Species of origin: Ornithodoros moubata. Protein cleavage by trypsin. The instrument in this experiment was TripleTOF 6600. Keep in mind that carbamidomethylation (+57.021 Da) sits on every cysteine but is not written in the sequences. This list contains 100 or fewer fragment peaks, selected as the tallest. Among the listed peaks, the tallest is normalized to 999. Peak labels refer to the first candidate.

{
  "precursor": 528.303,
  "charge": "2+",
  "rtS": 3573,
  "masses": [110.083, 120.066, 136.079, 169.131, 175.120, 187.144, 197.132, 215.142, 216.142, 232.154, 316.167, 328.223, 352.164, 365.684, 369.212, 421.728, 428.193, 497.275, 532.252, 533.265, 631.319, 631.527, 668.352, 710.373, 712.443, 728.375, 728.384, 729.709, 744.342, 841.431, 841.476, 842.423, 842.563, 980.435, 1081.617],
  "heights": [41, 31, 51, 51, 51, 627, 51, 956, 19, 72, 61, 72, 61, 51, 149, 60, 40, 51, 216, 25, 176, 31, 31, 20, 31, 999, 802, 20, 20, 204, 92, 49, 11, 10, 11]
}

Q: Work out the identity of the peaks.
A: 175.120 y1, 369.212 y3, 532.252 y4, 631.319 y5, 316.167 y5++, 728.384 y6, 841.476 y7, 215.142 b2, 328.223 b3, 352.164 y3-NH3, 197.132 b2-H2O, 187.144 a2, 216.142 b2 isotope

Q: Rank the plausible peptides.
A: TLLPVYHGR, probability 99%